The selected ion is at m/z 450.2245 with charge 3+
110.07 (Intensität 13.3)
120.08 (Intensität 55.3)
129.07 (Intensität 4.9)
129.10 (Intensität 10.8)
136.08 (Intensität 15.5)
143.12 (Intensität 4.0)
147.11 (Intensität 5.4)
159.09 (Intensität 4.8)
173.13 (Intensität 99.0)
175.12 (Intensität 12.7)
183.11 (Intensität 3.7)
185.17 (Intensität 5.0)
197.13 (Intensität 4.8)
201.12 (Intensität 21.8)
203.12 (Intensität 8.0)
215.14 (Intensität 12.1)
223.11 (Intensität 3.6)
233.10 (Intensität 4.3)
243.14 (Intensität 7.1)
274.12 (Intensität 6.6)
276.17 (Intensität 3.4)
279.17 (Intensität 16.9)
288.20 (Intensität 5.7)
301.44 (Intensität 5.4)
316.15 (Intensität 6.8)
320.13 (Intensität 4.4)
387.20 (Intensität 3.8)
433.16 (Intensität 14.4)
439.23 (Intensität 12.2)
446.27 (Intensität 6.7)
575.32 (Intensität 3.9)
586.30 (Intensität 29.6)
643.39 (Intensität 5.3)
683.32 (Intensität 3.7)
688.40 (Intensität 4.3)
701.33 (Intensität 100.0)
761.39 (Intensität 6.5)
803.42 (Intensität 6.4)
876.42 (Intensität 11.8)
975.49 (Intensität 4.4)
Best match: IEMVDWEGNKK
Estimated confidence: good
Other contenders: -
Modifications: none
Calculated monoisotopic mass: 1347.6493 Da
Error: +1.8 ppm
Explained intensity: 13%
Backbone bonds with an ion: 7 of 10
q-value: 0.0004
Protein's organism: Danio rerio
Observed mass: 1347.652 Da
Residues whose order the peaks leave open: I1-E2, G8-K10
Peak assignments: 147.11 [y1 +K] | 446.27 [y4 +GNK] | 575.32 [y5 +E] | 761.39 [y6 +W] | 876.42 [y7 +D] | 975.49 [y8 +V] | 243.14 [b2 +IE] | 129.10 [y1-H2O] | 215.14 [a2] | 159.09 [immonium W]
Apparently also in the isolation window: SLDFYTR (2+, m/z 451.22): 175.12 [y1] | 201.12 [b2] | 276.17 [y2] | 316.15 [b3] | 439.23 [y3] | 586.30 [y4] | 701.33 [y5]

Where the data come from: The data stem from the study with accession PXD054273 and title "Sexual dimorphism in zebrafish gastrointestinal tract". The analysed material came from Danio rerio. Conditions of this sample: material: gastrointestinal tract. The proteins were cleaved with trypsin. The fragmentation method was HCD, and the measurements were made on Q Exactive HF.